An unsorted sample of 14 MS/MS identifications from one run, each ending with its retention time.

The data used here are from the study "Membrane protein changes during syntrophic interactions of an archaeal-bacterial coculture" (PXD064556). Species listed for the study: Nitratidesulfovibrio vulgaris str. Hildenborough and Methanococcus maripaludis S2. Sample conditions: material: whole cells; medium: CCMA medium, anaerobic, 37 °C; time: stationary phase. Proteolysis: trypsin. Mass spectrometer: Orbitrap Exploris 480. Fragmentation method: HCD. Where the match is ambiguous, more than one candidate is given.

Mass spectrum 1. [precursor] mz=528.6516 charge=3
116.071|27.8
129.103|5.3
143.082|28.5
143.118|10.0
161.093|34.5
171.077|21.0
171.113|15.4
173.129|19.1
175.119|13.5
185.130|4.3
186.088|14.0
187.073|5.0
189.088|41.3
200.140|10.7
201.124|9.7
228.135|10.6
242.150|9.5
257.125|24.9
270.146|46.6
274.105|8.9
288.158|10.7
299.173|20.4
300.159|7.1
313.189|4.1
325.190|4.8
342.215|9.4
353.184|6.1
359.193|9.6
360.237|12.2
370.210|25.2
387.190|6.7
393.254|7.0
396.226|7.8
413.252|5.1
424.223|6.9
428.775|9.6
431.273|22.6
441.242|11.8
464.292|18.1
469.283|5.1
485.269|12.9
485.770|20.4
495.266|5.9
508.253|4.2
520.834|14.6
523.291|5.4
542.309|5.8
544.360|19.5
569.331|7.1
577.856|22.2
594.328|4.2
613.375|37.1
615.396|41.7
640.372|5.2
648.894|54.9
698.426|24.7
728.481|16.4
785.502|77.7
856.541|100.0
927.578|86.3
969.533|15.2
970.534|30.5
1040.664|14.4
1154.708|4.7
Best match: STVAANLAAGLALAGKR
Confidence: 0.99
Annotation:
175.119  y1
360.237  y3
431.273  y4
544.360  y5
615.396  y6
728.481  y7
785.502  y8
393.254  y8^2
856.541  y9
428.775  y9^2
927.578  y10
464.292  y10^2
1040.664  y11
520.834  y11^2
1154.708  y12
577.856  y12^2
613.375  y13^2
648.894  y14^2
698.426  y15^2
189.088  b2
288.158  b3
359.193  b4
969.533  b11
640.372  y14-NH3^2
171.077  b2-H2O
270.146  b3-H2O
161.093  a2
143.082  internal-AA
143.118  internal-VA-CO
171.113  internal-VA
173.129  internal-TV-CO
185.130  internal-LA
186.088  internal-AN
200.140  internal-NL-CO
201.124  internal-TV
228.135  internal-NL
242.150  internal-VAA
257.125  internal-AAN
299.173  internal-ANL
313.189  internal-LAAG
370.210  internal-AANL
RT (min): 31.5

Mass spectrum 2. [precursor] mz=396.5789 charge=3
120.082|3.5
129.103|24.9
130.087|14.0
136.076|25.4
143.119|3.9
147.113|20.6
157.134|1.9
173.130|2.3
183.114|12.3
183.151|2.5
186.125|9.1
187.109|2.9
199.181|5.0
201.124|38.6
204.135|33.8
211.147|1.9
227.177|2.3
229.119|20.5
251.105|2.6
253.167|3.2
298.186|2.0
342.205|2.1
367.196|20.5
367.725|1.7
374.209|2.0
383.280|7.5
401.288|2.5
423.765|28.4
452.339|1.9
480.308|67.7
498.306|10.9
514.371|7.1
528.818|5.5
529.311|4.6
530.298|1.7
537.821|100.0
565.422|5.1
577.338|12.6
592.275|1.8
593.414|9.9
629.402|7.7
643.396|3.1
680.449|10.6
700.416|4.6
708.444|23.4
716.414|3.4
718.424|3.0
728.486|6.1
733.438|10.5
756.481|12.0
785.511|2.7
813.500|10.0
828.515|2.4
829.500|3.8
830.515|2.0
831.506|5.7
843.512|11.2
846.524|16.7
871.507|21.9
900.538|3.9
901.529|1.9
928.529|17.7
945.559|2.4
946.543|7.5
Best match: LDLLRPIYGK
Confidence: 0.99
Annotation:
147.113  y1
204.135  y2
367.196  y3
577.338  y5
733.438  y6
846.524  y7
423.765  y7^2
480.308  y8^2
537.821  y9^2
229.119  b2
342.205  b3
708.444  b6
129.103  y1-H2O
130.087  y1-NH3
186.125  y2-H2O
187.109  y2-NH3
716.414  y6-NH3
829.500  y7-NH3
528.818  y9-H2O^2
529.311  y9-NH3^2
201.124  a2
680.449  a6
183.151  internal-PI-CO
199.181  internal-LL-CO
211.147  internal-PI
227.177  internal-LL
374.209  internal-PIY
383.280  internal-LLR
498.306  internal-DLLR
136.076  imm. Y
RT (min): 29.2

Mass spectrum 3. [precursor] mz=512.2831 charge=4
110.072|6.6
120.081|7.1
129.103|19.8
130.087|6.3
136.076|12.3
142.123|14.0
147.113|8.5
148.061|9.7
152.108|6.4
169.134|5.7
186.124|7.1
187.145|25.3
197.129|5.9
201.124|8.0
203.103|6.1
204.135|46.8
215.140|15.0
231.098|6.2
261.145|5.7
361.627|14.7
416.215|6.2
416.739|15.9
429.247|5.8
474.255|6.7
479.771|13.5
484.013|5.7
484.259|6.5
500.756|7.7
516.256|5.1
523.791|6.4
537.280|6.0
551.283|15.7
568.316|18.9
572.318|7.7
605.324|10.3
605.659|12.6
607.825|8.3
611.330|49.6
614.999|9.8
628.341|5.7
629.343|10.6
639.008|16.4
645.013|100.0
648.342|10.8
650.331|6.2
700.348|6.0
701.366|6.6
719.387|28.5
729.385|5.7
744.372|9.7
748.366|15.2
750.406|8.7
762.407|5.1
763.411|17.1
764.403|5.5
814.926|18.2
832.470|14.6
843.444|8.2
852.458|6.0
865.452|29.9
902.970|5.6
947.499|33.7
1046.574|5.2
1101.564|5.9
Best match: LTEVRKDGTVDIFRPDGK
Confidence: 0.99
Annotation:
147.113  y1
204.135  y2
416.215  y4
572.318  y5
719.387  y6
832.470  y7
416.739  y7^2
947.499  y8
474.255  y8^2
1046.574  y9
523.791  y9^2
568.316  y15^3
611.330  y16^3
645.013  y17^3
484.013  y17^4
215.140  b2
607.825  b11^2
614.999  b16^3
129.103  y1-H2O
130.087  y1-NH3
186.124  y2-H2O
197.129  b2-H2O
729.385  b13-NH3^2
187.145  a2
201.124  internal-TV
203.103  internal-TE-CO
231.098  internal-TE
516.256  internal-FRPD
120.081  imm. F
RT (min): 19.0

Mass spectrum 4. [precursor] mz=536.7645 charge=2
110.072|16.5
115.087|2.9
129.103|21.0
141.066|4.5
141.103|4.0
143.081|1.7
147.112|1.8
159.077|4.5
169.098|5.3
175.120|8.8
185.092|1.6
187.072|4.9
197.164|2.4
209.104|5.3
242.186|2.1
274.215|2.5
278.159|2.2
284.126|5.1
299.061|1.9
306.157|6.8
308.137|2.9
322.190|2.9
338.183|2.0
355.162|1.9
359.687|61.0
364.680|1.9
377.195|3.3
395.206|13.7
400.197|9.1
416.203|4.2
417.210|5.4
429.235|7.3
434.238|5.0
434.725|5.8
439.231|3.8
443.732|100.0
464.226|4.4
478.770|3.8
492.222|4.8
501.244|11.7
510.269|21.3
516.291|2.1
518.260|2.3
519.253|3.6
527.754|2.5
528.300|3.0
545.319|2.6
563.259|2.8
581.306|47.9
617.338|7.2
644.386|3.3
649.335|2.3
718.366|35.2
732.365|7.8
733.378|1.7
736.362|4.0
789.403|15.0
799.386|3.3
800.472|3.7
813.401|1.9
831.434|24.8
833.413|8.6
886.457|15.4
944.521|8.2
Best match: ADPAHAATYR
Confidence: 0.99
Annotation:
175.120  y1
338.183  y2
439.231  y3
510.269  y4
581.306  y5
718.366  y6
359.687  y6^2
789.403  y7
395.206  y7^2
886.457  y8
443.732  y8^2
501.244  y9^2
187.072  b2
284.126  b3
355.162  b4
492.222  b5
563.259  b6
434.725  y8-H2O^2
159.077  a2
464.226  a5
527.754  parent-H2O^2
115.087  internal-AA-CO
141.103  internal-PA-CO
143.081  internal-AA
169.098  internal-PA
209.104  internal-AH
306.157  internal-PAH
377.195  internal-PAHA
110.072  imm. H
RT (min): 8.6

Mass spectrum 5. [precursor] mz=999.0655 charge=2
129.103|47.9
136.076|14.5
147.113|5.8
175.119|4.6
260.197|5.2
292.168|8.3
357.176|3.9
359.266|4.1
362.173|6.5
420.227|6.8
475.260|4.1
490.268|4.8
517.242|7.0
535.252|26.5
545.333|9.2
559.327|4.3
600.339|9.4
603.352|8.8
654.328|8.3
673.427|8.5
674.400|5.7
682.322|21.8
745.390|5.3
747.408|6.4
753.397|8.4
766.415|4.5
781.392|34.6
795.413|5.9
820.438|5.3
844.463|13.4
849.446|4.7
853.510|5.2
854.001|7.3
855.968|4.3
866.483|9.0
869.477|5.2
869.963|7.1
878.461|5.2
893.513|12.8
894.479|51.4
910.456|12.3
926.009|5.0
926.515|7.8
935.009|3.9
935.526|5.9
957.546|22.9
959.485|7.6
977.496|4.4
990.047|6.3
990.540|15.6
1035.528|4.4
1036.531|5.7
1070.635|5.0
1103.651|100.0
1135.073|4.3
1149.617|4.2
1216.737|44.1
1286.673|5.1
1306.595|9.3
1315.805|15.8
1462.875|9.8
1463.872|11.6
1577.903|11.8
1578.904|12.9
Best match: AGYKDFVLPLGYKGEVIK
Confidence: 0.99
Annotation:
147.113  y1
260.197  y2
359.266  y3
545.333  y5
673.427  y6
893.513  y8
1103.651  y10
1216.737  y11
1315.805  y12
1462.875  y13
1577.903  y14
853.510  y15^2
420.227  b4
535.252  b5
682.322  b6
781.392  b7
894.479  b8
926.009  b17^2
129.103  y1-H2O
926.515  y16-NH3^2
517.242  b5-H2O
654.328  a6
753.397  a7
866.483  a8
292.168  internal-YK
362.173  internal-DFV
475.260  internal-DFVL
490.268  internal-KDFV
559.327  internal-PLGYK
136.076  imm. Y
1463.872  y13 iso1
1578.904  y14 iso1
RT (min): 30.3

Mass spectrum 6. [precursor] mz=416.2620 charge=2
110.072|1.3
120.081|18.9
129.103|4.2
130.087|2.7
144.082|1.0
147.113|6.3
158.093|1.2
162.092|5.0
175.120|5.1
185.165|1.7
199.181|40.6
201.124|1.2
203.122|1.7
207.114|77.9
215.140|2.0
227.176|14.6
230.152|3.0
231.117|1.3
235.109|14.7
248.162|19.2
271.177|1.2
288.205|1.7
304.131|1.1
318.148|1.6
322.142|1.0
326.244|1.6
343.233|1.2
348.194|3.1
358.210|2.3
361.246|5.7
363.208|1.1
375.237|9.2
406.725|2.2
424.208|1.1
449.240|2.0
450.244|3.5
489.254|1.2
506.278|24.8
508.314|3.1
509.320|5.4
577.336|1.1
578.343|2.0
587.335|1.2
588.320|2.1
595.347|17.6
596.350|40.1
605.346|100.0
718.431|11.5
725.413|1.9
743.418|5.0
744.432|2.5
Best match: LIVMSIR
Confidence: 0.99
Annotation:
175.120  y1
288.205  y2
375.237  y3
506.278  y4
605.346  y5
718.431  y6
227.176  b2
326.244  b3
158.093  y1-NH3
271.177  y2-NH3
358.210  y3-NH3
489.254  y4-NH3
587.335  y5-H2O
588.320  y5-NH3
199.181  a2
201.124  internal-SI
203.122  internal-VM-CO
231.117  internal-VM
318.148  internal-VMS
Probable co-eluting peptide: SFSFITK/2 at m/z 415.23, with y1 147.113, b2 235.109, y2 248.162, b3 322.142, y3 361.246, y4 508.314, y5 595.347
RT (min): 26.6

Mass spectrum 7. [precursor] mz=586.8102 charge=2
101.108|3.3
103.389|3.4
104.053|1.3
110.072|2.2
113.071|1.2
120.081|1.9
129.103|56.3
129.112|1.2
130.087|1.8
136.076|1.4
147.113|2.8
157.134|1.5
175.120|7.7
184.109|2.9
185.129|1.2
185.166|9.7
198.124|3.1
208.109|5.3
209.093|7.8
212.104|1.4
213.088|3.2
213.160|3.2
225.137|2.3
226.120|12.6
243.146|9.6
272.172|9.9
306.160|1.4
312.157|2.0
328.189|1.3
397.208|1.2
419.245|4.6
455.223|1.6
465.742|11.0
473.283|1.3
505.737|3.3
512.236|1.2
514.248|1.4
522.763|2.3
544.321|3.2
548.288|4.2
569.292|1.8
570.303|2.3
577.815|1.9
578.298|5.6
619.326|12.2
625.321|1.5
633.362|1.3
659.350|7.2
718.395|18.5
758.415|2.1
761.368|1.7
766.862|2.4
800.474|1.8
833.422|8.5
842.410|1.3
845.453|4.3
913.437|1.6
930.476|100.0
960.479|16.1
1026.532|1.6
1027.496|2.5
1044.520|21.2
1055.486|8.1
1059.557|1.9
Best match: KNPDVAELMR
Confidence: 0.99
Annotation:
175.120  y1
306.160  y2
419.245  y3
548.288  y4
619.326  y5
718.395  y6
833.422  y7
930.476  y8
465.742  y8^2
1044.520  y9
522.763  y9^2
243.146  b2
455.223  b4
1027.496  y9-NH3
514.248  y9-NH3^2
225.137  b2-H2O
226.120  b2-NH3
101.108  a1
578.298  parent-NH3^2
184.109  internal-NP-CO
212.104  internal-NP
213.088  internal-PD
312.157  internal-PDV
512.236  internal-PDVAE
625.321  internal-PDVAEL
104.053  imm. M
RT (min): 20.0

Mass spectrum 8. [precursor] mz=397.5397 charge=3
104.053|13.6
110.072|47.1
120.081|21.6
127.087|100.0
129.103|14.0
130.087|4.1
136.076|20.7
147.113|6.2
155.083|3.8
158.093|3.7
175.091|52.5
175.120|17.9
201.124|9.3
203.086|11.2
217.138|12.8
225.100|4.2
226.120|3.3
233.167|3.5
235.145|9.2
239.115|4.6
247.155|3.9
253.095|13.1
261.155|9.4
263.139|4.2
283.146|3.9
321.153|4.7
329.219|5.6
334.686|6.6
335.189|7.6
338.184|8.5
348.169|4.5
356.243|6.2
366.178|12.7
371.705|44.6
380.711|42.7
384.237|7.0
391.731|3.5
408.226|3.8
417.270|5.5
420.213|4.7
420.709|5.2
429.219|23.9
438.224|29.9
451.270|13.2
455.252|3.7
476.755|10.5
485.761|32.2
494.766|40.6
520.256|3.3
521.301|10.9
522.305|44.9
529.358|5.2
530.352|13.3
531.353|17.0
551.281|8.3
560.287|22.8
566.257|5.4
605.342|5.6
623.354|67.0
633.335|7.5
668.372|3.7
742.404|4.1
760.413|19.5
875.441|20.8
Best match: AMLDHTALYR
Confidence: 0.99
Annotation:
175.120  y1
338.184  y2
451.270  y3
522.305  y4
623.354  y5
760.413  y6
380.711  y6^2
875.441  y7
438.224  y7^2
494.766  y8^2
560.287  y9^2
203.086  b2
158.093  y1-NH3
321.153  y2-NH3
605.342  y5-H2O
742.404  y6-H2O
371.705  y6-H2O^2
429.219  y7-H2O^2
485.761  y8-H2O^2
551.281  y9-H2O^2
175.091  a2
225.100  internal-DH-CO
239.115  internal-HT
253.095  internal-DH
366.178  internal-LDH
104.053  imm. M
110.072  imm. H
136.076  imm. Y
RT (min): 19.7

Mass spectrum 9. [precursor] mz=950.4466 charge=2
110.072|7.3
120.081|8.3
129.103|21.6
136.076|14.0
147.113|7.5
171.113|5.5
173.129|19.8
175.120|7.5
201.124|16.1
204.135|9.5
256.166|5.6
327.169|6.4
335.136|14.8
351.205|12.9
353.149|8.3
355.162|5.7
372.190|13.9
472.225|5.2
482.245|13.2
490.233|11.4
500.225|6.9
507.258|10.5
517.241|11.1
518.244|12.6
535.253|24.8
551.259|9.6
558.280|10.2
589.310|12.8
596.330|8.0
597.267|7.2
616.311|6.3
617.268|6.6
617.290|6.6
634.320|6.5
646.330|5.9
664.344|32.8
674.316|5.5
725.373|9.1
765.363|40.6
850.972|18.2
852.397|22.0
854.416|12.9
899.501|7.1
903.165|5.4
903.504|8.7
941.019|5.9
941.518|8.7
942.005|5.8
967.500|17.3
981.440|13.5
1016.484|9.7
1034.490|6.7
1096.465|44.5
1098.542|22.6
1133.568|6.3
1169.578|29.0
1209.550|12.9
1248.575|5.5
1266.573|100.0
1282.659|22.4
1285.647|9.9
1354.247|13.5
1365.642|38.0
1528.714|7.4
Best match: SLGNYVGIDESPADMFGK
Confidence: 0.99
Annotation:
147.113  y1
204.135  y2
351.205  y3
482.245  y4
597.267  y5
765.363  y7
852.397  y8
981.440  y9
1096.465  y10
1209.550  y11
1266.573  y12
1365.642  y13
1528.714  y14
201.124  b2
372.190  b4
535.253  b5
634.320  b6
129.103  y1-H2O
355.162  b4-NH3
517.241  b5-H2O
616.311  b6-H2O
617.290  b6-NH3
674.316  b7-NH3
173.129  a2
507.258  a5
171.113  internal-LG
335.136  internal-GNY
120.081  imm. F
136.076  imm. Y
Probable co-eluting peptide: SDEEGVLAMLEEGGVAHR/2 at m/z 949.95, with y1 175.120, y6 596.330, y7 725.373, y8 854.416, y9 967.500, y10 1098.542, y11 1169.578, y12 1282.659
RT (min): 36.1

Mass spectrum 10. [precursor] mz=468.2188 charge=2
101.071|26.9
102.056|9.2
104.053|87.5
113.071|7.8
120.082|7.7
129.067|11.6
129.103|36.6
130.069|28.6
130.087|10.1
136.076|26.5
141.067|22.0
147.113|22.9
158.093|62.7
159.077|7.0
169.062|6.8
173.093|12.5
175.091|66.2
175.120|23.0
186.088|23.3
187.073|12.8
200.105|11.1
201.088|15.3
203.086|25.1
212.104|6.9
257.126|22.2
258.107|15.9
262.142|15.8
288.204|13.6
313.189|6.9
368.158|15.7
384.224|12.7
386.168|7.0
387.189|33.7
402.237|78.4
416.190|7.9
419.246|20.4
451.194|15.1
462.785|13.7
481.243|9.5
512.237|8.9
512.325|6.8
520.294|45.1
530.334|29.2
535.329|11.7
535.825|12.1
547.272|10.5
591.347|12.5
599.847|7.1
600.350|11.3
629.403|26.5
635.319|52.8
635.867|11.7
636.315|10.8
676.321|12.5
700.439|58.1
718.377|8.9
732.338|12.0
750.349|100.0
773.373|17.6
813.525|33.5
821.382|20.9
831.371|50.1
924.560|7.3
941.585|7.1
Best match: NADDTMLR
Confidence: 0.99
Annotation:
175.120  y1
288.204  y2
419.246  y3
520.294  y4
635.319  y5
750.349  y6
821.382  y7
186.088  b2
732.338  y6-H2O
169.062  b2-NH3
158.093  a2
104.053  imm. M
Probable co-eluting peptide: MAEGAQLAVKPSAK/3 at m/z 467.59, with y1 147.113, b2 203.086, y4 402.237, y5 530.334, y6 629.403, y7 700.439, y8 813.525, y9 941.585
RT (min): 13.5

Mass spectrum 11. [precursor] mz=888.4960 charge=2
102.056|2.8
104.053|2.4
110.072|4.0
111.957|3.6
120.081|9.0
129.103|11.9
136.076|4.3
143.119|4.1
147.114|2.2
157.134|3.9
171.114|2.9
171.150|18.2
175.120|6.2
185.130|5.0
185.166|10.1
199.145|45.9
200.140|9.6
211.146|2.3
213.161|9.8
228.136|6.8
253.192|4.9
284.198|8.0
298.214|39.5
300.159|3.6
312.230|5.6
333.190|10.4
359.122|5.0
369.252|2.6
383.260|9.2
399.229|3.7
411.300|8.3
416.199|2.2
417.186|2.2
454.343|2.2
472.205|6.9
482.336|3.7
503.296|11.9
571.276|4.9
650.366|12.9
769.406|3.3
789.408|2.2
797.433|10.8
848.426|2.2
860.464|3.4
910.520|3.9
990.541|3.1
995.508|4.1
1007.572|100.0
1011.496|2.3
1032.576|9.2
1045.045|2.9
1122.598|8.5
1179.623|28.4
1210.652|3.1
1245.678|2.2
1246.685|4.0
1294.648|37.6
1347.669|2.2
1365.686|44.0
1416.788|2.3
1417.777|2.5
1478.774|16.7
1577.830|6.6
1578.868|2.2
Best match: VVVLADGDPLFFGIGTR
Confidence: 0.99
Annotation:
175.120  y1
333.190  y3
503.296  y5
650.366  y6
797.433  y7
910.520  y8
1007.572  y9
1122.598  y10
1179.623  y11
1294.648  y12
1365.686  y13
1478.774  y14
1577.830  y15
199.145  b2
298.214  b3
411.300  b4
482.336  b5
769.406  b8
990.541  y9-NH3
1347.669  y13-H2O
171.150  a2
454.343  a5
143.119  internal-GI-CO
157.134  internal-LA-CO
171.114  internal-GI
185.130  internal-LA
185.166  internal-VL-CO
211.146  internal-PL
213.161  internal-VL
228.136  internal-GIG
284.198  internal-VLA
300.159  internal-LAD
312.230  internal-VVL
359.122  internal-ADGD
399.229  internal-VLAD
120.081  imm. F
RT (min): 44.8

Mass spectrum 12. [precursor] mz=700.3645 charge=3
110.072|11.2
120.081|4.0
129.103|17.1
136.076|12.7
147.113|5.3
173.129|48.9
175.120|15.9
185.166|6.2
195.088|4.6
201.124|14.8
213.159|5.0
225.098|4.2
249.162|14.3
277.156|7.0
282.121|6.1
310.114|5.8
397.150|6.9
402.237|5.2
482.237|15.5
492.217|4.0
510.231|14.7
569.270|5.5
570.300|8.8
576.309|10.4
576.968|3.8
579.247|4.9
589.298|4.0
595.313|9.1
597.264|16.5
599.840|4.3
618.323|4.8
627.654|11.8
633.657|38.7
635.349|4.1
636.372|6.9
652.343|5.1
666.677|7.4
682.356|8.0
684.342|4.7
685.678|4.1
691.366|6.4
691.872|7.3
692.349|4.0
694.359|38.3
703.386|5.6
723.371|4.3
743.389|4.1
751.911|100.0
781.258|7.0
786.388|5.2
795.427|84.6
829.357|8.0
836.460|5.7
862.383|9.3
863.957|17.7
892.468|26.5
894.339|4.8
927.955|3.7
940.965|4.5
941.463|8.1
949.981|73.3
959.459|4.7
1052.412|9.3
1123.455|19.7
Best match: TVDGHSPGLAGRDLATYAAAR
Confidence: 0.99
Annotation:
175.120  y1
652.343  y6
836.460  y8
703.386  y14^2
751.911  y15^2
795.427  y16^2
863.957  y17^2
892.468  y18^2
595.313  y18^3
949.981  y19^2
633.657  y19^3
666.677  y20^3
201.124  b2
510.231  b5
597.264  b6
941.463  y19-NH3^2
492.217  b5-H2O
173.129  a2
482.237  a5
569.270  a6
694.359  parent-H2O^3
195.088  internal-GH
225.098  internal-HS
282.121  internal-GHS
310.114  internal-DGH
397.150  internal-DGHS
110.072  imm. H
136.076  imm. Y
RT (min): 21.4

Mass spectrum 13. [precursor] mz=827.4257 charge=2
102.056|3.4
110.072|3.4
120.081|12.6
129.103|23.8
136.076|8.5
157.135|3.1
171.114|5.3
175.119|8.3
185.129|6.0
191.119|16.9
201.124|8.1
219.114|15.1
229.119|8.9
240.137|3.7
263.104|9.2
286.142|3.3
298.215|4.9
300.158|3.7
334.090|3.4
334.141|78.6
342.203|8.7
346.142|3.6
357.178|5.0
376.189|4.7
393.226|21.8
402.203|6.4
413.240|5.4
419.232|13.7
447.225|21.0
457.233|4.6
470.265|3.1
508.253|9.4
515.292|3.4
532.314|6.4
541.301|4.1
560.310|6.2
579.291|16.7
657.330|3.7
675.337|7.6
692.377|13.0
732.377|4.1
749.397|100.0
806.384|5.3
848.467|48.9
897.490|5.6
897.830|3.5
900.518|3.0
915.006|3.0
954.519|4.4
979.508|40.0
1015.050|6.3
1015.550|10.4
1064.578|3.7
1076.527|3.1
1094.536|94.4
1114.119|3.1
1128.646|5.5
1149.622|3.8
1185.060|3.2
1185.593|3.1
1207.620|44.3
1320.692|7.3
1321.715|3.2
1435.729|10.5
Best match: AFDLLDMVGLADFAR
Confidence: 0.99
Annotation:
175.119  y1
393.226  y3
508.253  y4
579.291  y5
692.377  y6
749.397  y7
848.467  y8
979.508  y9
1094.536  y10
1207.620  y11
1320.692  y12
1435.729  y13
219.114  b2
334.141  b3
447.225  b4
560.310  b5
675.337  b6
806.384  b7
732.377  y7-NH3
1076.527  y10-H2O
657.330  b6-H2O
191.119  a2
419.232  a4
532.314  a5
157.135  internal-LA-CO
171.114  internal-GL
185.129  internal-LA
201.124  internal-DL-CO
229.119  internal-DL
263.104  internal-FD
300.158  internal-LAD
342.203  internal-DLL
346.142  internal-DMV
357.178  internal-GLAD
376.189  internal-FDL
457.233  internal-DLLD
120.081  imm. F
RT (min): 56.1

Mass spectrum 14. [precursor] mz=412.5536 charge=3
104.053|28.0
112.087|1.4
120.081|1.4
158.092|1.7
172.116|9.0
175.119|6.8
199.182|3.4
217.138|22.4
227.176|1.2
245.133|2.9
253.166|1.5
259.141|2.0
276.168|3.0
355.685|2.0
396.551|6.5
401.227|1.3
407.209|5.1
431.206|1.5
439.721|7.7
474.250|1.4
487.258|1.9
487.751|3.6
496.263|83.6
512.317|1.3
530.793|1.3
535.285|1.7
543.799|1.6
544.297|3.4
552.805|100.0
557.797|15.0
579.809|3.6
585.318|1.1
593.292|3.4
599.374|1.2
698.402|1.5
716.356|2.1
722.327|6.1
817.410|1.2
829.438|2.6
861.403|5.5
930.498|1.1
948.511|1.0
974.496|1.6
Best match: MLIREWMTR
Confidence: 0.99
Annotation:
175.119  y1
276.168  y2
407.209  y3
593.292  y4
722.327  y5
439.721  y6^2
496.263  y7^2
552.805  y8^2
245.133  b2
829.438  b6
158.092  y1-NH3
259.141  y2-NH3
861.403  y6-NH3
431.206  y6-NH3^2
974.496  y7-NH3
487.258  y7-H2O^2
487.751  y7-NH3^2
543.799  y8-H2O^2
544.297  y8-NH3^2
217.138  a2
199.182  internal-LI-CO
227.176  internal-LI
585.318  internal-IREW
104.053  imm. M
112.087  imm. R-NH3
RT (min): 27.6